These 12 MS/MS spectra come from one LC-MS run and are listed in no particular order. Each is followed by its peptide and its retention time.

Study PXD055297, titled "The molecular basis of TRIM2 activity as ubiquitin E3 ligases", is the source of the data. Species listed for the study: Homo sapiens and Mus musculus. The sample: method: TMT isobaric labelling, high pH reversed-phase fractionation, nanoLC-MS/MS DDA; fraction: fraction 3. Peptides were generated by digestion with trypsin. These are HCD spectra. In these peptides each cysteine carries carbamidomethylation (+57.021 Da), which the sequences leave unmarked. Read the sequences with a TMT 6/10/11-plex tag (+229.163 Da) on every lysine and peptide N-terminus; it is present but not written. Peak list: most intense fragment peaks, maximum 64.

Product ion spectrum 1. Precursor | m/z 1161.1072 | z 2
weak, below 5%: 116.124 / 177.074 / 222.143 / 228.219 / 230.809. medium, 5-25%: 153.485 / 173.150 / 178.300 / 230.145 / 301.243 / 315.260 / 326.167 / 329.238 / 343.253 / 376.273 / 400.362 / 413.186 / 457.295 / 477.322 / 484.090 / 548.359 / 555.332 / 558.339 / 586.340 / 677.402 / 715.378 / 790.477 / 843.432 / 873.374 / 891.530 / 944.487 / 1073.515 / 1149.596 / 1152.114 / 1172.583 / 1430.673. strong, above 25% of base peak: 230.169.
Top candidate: VQEEQTEVEETIEATK (near certain)
Peaks accounted for: 376.273 (y1); 477.322 (y2); 548.359 (y3); 677.402 (y4); 790.477 (y5); 891.530 (y6); 1149.596 (y8); 329.238 (b1); 457.295 (b2); 586.340 (b3); 715.378 (b4); 843.432 (b5); 944.487 (b6); 1073.515 (b7); 1172.583 (b8); 1430.673 (b10); 301.243 (a1); 558.339 (a3); 1152.114 (p-H2O^2); 230.169 (tag ion)
Elution time: 70.1 minutes

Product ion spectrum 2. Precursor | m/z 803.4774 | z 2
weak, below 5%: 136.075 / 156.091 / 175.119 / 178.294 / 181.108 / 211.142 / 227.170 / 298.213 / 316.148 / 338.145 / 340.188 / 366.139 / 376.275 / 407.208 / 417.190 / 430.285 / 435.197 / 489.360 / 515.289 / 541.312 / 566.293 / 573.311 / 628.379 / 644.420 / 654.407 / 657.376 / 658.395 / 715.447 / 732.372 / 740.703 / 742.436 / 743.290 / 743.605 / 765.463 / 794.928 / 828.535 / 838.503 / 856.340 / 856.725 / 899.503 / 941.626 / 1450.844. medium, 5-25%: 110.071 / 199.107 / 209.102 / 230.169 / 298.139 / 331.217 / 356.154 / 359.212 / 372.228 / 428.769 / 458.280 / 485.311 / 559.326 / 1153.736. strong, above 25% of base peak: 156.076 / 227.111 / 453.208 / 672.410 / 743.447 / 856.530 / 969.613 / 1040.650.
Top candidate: EVTLALLALPEAH (near certain)
Peaks accounted for: 156.076 (y1); 227.111 (y2); 356.154 (y3); 453.208 (y4); 566.293 (y5); 359.212 (b1); 458.280 (b2); 559.326 (b3); 672.410 (b4); 743.447 (b5); 856.530 (b6); 969.613 (b7); 1040.650 (b8); 1153.736 (b9); 209.102 (y2-H2O); 338.145 (y3-H2O); 435.197 (y4-H2O); 541.312 (b3-H2O); 331.217 (a1); 430.285 (a2); 715.447 (a5); 828.535 (a6); 211.142 (internal-LP); 298.139 (internal-PEA); 298.213 (internal-LAL); 110.071 (immonium H); 230.169 (tag ion)
Elution time: 87.1 minutes

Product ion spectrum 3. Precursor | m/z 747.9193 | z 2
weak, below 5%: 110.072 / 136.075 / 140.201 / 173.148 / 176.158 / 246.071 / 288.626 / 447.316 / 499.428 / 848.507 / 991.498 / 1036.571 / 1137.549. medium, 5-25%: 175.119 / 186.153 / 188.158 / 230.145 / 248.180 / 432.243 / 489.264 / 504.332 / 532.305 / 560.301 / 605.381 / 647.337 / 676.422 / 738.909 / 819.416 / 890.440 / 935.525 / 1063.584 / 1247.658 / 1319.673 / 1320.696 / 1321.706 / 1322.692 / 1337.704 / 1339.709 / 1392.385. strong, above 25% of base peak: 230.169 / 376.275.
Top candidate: W[+15.9949]GASTAATQK (very likely)
Peaks accounted for: 376.275 (y1); 504.332 (y2); 605.381 (y3); 676.422 (y4); 848.507 (y6); 935.525 (y7); 1063.584 (y9); 532.305 (y9^2); 432.243 (b1); 489.264 (b2); 560.301 (b3); 647.337 (b4); 819.416 (b6); 890.440 (b7); 991.498 (b8); 738.909 (p-H2O^2); 230.169 (tag ion)
Elution time: 34.1 minutes

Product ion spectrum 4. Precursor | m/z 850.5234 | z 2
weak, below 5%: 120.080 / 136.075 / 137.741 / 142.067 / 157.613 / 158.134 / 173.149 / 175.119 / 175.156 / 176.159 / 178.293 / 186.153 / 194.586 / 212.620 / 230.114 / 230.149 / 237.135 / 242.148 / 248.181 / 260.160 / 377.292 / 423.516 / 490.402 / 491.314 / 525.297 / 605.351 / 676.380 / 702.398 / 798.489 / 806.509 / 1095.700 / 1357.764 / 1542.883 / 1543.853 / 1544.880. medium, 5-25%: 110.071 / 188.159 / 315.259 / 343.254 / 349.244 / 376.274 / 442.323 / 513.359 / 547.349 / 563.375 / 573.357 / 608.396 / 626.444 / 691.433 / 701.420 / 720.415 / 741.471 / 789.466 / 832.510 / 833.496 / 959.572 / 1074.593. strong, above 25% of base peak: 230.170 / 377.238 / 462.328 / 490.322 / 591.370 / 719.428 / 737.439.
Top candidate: IVAIN[+0.9840]GIALDNK (near certain)
Peaks accounted for: 376.274 (y1); 490.322 (y2); 605.351 (y3); 789.466 (y5); 959.572 (y7); 1074.593 (y8); 343.254 (b1); 442.323 (b2); 513.359 (b3); 626.444 (b4); 741.471 (b5); 798.489 (b6); 1095.700 (b9); 315.259 (a1); 242.148 (internal-GIA); 230.170 (tag ion)
Elution time: 76.7 minutes

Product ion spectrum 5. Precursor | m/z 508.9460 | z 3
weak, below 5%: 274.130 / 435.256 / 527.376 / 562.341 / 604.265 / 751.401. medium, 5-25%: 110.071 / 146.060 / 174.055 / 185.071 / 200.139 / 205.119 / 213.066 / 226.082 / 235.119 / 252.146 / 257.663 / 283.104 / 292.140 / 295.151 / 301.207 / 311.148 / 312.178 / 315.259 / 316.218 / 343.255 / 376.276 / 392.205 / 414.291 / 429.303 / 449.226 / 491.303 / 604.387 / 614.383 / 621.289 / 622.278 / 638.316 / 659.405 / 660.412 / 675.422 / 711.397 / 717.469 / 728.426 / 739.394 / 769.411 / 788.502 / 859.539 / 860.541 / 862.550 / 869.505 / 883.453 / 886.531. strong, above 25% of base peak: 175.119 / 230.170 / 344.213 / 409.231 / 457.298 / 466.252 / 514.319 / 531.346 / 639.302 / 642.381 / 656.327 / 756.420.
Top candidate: NLGQNLW[+3.9949]GPHR (very likely)
Peaks accounted for: 175.119 (y1); 312.178 (y2); 409.231 (y3); 205.119 (y3^2); 466.252 (y4); 656.327 (y5); 769.411 (y6); 883.453 (y7); 344.213 (b1); 457.298 (b2); 514.319 (b3); 642.381 (b4); 756.420 (b5); 869.505 (b6); 295.151 (y2-NH3); 392.205 (y3-NH3); 449.226 (y4-NH3); 639.302 (y5-NH3); 739.394 (b5-NH3); 316.218 (a1); 429.303 (a2); 614.383 (a4); 728.426 (a5); 235.119 (internal-PH); 292.140 (internal-GPH); 110.071 (immonium H); 230.170 (tag ion)
Elution time: 45.5 minutes

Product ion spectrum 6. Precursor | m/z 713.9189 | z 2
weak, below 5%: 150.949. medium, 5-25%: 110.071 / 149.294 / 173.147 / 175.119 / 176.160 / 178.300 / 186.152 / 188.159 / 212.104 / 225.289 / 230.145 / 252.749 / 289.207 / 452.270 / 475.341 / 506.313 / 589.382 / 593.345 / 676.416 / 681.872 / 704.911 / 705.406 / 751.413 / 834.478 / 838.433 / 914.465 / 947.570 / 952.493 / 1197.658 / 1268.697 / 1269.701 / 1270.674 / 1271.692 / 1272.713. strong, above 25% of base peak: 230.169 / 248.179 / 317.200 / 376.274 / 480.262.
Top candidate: SYLGTSNVK (near certain)
Peaks accounted for: 376.274 (y1); 475.341 (y2); 589.382 (y3); 676.416 (y4); 834.478 (y6); 947.570 (y7); 317.200 (b1); 480.262 (b2); 593.345 (b3); 751.413 (b5); 952.493 (b7); 289.207 (a1); 452.270 (a2); 704.911 (p-H2O^2); 705.406 (p-NH3^2); 230.169 (tag ion)
Elution time: 41.7 minutes

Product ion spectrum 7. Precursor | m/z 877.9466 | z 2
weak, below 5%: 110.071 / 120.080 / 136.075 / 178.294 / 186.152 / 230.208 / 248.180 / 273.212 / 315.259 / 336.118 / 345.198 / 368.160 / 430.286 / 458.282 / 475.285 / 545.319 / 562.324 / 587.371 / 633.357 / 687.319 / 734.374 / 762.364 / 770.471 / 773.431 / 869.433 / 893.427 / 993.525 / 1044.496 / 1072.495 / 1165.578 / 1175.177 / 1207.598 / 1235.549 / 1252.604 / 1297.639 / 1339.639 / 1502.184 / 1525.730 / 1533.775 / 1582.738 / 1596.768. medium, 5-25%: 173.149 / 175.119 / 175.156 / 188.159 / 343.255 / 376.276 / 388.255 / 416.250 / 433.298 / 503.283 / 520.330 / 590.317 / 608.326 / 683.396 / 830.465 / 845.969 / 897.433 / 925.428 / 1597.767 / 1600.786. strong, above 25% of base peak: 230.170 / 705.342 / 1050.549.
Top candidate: WSSN[+0.9840]GYFYSGK (near certain)
Peaks accounted for: 376.276 (y1); 433.298 (y2); 520.330 (y3); 683.396 (y4); 830.465 (y5); 993.525 (y6); 1050.549 (y7); 1165.578 (y8); 1252.604 (y9); 1339.639 (y10); 416.250 (b1); 503.283 (b2); 590.317 (b3); 705.342 (b4); 762.364 (b5); 925.428 (b6); 1072.495 (b7); 1235.549 (b8); 388.255 (a1); 475.285 (a2); 562.324 (a3); 734.374 (a5); 897.433 (a6); 1044.496 (a7); 869.433 (p-NH3^2); 336.118 (internal-N[+0.9840]GY); 368.160 (internal-GYF); 120.080 (immonium F); 136.075 (immonium Y); 230.170 (tag ion)
Elution time: 64.6 minutes

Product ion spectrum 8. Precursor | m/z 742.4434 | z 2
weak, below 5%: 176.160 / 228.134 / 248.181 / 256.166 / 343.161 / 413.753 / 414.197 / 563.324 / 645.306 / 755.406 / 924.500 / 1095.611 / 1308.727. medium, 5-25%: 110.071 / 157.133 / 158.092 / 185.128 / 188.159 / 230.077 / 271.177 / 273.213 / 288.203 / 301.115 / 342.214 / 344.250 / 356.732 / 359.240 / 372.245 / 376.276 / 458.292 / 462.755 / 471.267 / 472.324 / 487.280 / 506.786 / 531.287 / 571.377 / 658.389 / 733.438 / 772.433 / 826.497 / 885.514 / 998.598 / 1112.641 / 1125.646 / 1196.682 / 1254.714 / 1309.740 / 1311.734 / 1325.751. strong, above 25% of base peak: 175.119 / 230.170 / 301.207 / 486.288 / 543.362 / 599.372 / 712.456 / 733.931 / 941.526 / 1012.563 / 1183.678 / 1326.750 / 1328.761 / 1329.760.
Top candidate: AANLLNDALAIR (near certain)
Peaks accounted for: 175.119 (y1); 288.203 (y2); 359.240 (y3); 472.324 (y4); 543.362 (y5); 658.389 (y6); 772.433 (y7); 885.514 (y8); 998.598 (y9); 1112.641 (y10); 1183.678 (y11); 301.207 (b1); 372.245 (b2); 486.288 (b3); 599.372 (b4); 712.456 (b5); 826.497 (b6); 941.526 (b7); 1012.563 (b8); 1125.646 (b9); 1196.682 (b10); 158.092 (y1-NH3); 271.177 (y2-NH3); 342.214 (y3-NH3); 755.406 (y7-NH3); 1095.611 (y10-NH3); 924.500 (b7-NH3); 273.213 (a1); 344.250 (a2); 458.292 (a3); 571.377 (a4); 733.438 (p-H2O^2); 733.931 (p-NH3^2); 157.133 (internal-AL-CO); 185.128 (internal-AL); 228.134 (internal-NL); 230.077 (internal-ND); 256.166 (internal-ALA); 301.115 (internal-NDA); 343.161 (internal-LND); 414.197 (internal-LNDA); 230.170 (tag ion)
Elution time: 84.2 minutes

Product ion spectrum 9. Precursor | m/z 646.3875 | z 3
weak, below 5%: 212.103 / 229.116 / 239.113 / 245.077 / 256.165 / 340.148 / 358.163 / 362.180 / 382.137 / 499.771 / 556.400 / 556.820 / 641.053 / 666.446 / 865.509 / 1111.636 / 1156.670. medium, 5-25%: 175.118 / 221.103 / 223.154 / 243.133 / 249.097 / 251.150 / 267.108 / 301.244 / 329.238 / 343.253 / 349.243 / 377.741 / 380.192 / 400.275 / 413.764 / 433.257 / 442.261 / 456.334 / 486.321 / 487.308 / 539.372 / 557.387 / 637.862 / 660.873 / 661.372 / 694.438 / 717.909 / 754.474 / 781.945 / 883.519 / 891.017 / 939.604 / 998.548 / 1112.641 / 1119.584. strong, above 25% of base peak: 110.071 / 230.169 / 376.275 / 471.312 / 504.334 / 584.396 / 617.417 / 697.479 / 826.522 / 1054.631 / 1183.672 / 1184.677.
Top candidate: VAAILELDEHLQK (near certain)
Peaks accounted for: 376.275 (y1); 504.334 (y2); 617.417 (y3); 754.474 (y4); 377.741 (y4^2); 883.519 (y5); 442.261 (y5^2); 998.548 (y6); 499.771 (y6^2); 1111.636 (y7); 329.238 (b1); 400.275 (b2); 471.312 (b3); 584.396 (b4); 697.479 (b5); 826.522 (b6); 939.604 (b7); 1054.631 (b8); 1183.672 (b9); 660.873 (b10^2); 486.321 (y2-H2O); 487.308 (y2-NH3); 865.509 (y5-H2O); 433.257 (y5-H2O^2); 301.244 (a1); 556.400 (a4); 223.154 (internal-HL-CO); 229.116 (internal-LD); 239.113 (internal-EH-CO); 243.133 (internal-LE); 245.077 (internal-DE); 249.097 (internal-EH-H2O); 251.150 (internal-HL); 256.165 (internal-AAI); 267.108 (internal-EH); 340.148 (internal-ELD-H2O); 358.163 (internal-ELD); 362.180 (internal-EHL-H2O); 380.192 (internal-EHL); 382.137 (internal-DEH); 110.071 (immonium H); 230.169 (tag ion); 1184.677 (b9 isotope)
Elution time: 84.8 minutes

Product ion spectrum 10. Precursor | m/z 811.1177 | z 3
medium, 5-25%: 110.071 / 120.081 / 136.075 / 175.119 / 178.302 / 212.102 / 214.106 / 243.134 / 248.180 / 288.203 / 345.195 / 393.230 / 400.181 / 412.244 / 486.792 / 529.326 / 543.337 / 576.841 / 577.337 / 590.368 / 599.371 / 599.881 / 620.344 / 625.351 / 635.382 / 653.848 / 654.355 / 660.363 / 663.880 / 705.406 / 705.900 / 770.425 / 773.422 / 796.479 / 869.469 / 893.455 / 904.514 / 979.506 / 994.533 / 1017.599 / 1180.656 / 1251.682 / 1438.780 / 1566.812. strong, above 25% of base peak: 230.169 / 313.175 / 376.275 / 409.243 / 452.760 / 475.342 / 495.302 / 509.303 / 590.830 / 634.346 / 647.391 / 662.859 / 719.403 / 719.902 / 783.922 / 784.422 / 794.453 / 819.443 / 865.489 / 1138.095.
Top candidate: DKN[+0.9840]SIYSGLEAFGDVK (near certain)
Peaks accounted for: 376.275 (y1); 475.342 (y2); 590.368 (y3); 647.391 (y4); 794.453 (y5); 865.489 (y6); 994.533 (y7); 1251.682 (y10); 345.195 (b1); 409.243 (b3^2); 904.514 (b4); 452.760 (b4^2); 1017.599 (b5); 509.303 (b5^2); 1180.656 (b6); 590.830 (b6^2); 634.346 (b7^2); 662.859 (b8^2); 719.403 (b9^2); 1566.812 (b10); 783.922 (b10^2); 819.443 (b11^2); 625.351 (b7-H2O^2); 653.848 (b8-H2O^2); 654.355 (b8-NH3^2); 243.134 (internal-LE); 120.081 (immonium F); 136.075 (immonium Y); 230.169 (tag ion); 719.902 (b9^2 isotope); 784.422 (b10^2 isotope)
Elution time: 80.4 minutes

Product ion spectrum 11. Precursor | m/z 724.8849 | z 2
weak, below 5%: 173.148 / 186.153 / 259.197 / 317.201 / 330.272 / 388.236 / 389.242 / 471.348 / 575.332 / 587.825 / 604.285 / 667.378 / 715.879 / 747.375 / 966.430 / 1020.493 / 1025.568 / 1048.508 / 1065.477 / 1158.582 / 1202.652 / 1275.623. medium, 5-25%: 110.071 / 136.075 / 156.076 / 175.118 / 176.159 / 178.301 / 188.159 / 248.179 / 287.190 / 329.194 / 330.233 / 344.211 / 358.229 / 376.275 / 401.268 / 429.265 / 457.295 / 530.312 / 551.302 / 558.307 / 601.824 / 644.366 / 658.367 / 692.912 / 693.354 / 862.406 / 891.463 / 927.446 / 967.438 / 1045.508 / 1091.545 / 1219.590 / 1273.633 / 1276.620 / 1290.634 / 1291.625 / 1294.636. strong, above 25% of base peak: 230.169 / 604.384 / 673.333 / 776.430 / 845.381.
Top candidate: GAAEDGDKLD (near certain)
Peaks accounted for: 604.384 (y3); 776.430 (y5); 891.463 (y6); 1020.493 (y7); 1091.545 (y8); 287.190 (b1); 358.229 (b2); 429.265 (b3); 558.307 (b4); 673.333 (b5); 845.381 (b7); 1202.652 (b8); 601.824 (b8^2); 658.367 (b9^2); 259.197 (a1); 330.233 (a2); 401.268 (a3); 530.312 (a4); 715.879 (p-H2O^2); 471.348 (internal-KL); 230.169 (tag ion)
Elution time: 29.4 minutes

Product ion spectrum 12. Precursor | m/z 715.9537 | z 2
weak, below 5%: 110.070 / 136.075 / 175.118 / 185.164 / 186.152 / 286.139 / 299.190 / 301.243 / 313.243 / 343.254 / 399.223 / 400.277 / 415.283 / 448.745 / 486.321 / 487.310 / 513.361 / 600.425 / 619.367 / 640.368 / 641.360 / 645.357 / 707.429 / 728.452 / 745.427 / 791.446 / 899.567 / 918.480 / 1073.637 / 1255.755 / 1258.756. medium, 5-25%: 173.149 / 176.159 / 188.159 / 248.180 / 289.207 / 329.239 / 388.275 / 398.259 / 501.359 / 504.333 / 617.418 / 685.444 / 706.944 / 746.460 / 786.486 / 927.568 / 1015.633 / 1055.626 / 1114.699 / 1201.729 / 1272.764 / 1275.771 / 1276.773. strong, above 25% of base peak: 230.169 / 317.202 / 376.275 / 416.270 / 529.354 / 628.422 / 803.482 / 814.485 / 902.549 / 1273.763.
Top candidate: SVIVGELQK (near certain)
Peaks accounted for: 376.275 (y1); 504.333 (y2); 617.418 (y3); 746.460 (y4); 803.482 (y5); 902.549 (y6); 1015.633 (y7); 1114.699 (y8); 317.202 (b1); 416.270 (b2); 529.354 (b3); 628.422 (b4); 685.444 (b5); 814.485 (b6); 927.568 (b7); 1055.626 (b8); 486.321 (y2-H2O); 487.310 (y2-NH3); 728.452 (y4-H2O); 398.259 (b2-H2O); 289.207 (a1); 388.275 (a2); 501.359 (a3); 600.425 (a4); 786.486 (a6); 706.944 (p-H2O^2); 286.139 (internal-VGE); 399.223 (internal-IVGE); 230.169 (tag ion)
Elution time: 58.3 minutes